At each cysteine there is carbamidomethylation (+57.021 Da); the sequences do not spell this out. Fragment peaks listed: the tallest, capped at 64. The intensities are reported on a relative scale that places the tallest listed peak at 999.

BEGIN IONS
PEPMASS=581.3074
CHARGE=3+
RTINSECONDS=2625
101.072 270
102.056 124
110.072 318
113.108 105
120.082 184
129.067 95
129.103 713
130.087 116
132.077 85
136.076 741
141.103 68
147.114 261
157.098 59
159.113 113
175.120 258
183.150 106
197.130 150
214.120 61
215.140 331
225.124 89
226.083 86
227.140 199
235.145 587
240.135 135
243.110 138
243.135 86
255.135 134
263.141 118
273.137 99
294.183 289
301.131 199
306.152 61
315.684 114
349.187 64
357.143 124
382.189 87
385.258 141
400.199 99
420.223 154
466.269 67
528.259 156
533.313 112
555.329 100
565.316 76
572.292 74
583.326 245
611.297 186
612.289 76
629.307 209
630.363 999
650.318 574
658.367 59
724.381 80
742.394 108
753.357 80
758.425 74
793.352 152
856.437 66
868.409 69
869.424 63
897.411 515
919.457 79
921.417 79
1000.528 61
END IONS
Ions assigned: 175.120 [y1 +R], 349.187 [y3 +SS], 420.223 [y4 +A], 533.313 [y5 +L], 630.363 [y6 +P], 315.684 [y6 2+], 758.425 [y7 +Q], 1000.528 [y9 +NQ], 301.131 [b2 +HY], 400.199 [b3 +V], 528.259 [b4 +Q], 629.307 [b5 +T], 742.394 [b6 +I], 856.437 [b7 +N], 382.189 [b3-H2O], 611.297 [b5-H2O], 612.289 [b5-NH3], 306.152 [b5-H2O 2+], 724.381 [b6-H2O], 273.137 [a2], 101.072 [immonium Q], 110.072 [immonium H], 136.076 [immonium Y]
Potential peptides:
- HYVQTINQQPLASSR [0.99]
PTMs: none
Calculated monoisotopic mass: 1740.8907 Da
Mass error: +5.5 ppm
Backbone bonds with an ion: 12 of 14
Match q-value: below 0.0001
Taxon: Candida albicans
Order taken from the database: H1-Y2

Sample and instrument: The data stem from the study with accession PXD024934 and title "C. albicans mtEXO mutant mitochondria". Source organism: Candida albicans. Cleavage enzyme: trypsin. Data were collected with HCD fragmentation on LTQ Orbitrap Elite.